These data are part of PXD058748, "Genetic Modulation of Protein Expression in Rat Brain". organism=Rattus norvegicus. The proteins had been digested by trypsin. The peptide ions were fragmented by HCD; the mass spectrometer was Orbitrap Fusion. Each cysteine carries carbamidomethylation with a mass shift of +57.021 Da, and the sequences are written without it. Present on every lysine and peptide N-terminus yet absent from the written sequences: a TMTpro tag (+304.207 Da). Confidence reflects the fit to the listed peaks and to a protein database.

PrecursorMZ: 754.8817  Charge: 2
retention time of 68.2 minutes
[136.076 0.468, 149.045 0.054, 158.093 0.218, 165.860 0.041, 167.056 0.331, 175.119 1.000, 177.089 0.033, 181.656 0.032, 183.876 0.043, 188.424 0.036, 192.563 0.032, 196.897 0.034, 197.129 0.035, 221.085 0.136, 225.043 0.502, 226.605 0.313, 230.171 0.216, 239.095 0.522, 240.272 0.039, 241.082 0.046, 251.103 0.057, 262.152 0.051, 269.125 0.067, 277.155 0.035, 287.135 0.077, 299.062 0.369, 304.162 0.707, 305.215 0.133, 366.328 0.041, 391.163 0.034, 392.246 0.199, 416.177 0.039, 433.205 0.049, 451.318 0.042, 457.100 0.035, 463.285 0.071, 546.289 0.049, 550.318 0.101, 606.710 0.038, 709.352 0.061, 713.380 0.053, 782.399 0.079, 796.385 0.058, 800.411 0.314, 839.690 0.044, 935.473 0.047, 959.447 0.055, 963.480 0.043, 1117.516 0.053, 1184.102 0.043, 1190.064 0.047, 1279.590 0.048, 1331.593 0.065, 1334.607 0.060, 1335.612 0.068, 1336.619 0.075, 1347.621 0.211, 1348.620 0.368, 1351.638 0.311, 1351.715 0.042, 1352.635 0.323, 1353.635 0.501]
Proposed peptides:
1) SASYSYLEER (confidence 99%)
Chemical formula: C60[13C]7H102N14[15N]2O23 | Precursor error: +0.6 ppm | Bonds covered: 9 of 9 | Protein match: Protein phosphatase 1 regulatory subunit 12A (Ppp1r12a, Q10728) | Residues: 910-919 | Order taken from the database: none
Explained peaks:
[136.076 0.468 imm(Y), 149.045 0.054 unknown, 158.093 0.218 y1-NH3, 165.860 0.041 unknown, 167.056 0.331 unknown, 175.119 1.000 y1, 177.089 0.033 unknown, 181.656 0.032 unknown, 183.876 0.043 unknown, 188.424 0.036 unknown, 192.563 0.032 unknown, 196.897 0.034 unknown, 197.129 0.035 unknown, 221.085 0.136 unknown, 225.043 0.502 unknown, 226.605 0.313 unknown, 230.171 0.216 unknown, 239.095 0.522 unknown, 240.272 0.039 unknown, 241.082 0.046 unknown, 251.103 0.057 unknown, 262.152 0.051 unknown, 269.125 0.067 unknown, 277.155 0.035 unknown, 287.135 0.077 y2-NH3, 299.062 0.369 unknown, 304.162 0.707 y2, 305.215 0.133 cleaved tag, 366.328 0.041 unknown, 391.163 0.034 unknown, 392.246 0.199 b1, 416.177 0.039 y3-NH3, 433.205 0.049 y3, 451.318 0.042 unknown, 457.100 0.035 unknown, 463.285 0.071 b2, 546.289 0.049 y4, 550.318 0.101 b3, 606.710 0.038 unknown, 709.352 0.061 y5, 713.380 0.053 b4, 782.399 0.079 b5-H2O, 796.385 0.058 y6, 800.411 0.314 b5, 839.690 0.044 unknown, 935.473 0.047 unknown, 959.447 0.055 y7, 963.480 0.043 b6, 1117.516 0.053 y9, 1184.102 0.043 unknown, 1190.064 0.047 unknown, 1279.590 0.048 unknown, 1331.593 0.065 unknown, 1334.607 0.060 unknown, 1335.612 0.068 unknown, 1336.619 0.075 unknown, 1347.621 0.211 unknown, 1348.620 0.368 unknown, 1351.638 0.311 unknown, 1351.715 0.042 unknown, 1352.635 0.323 unknown, 1353.635 0.501 unknown]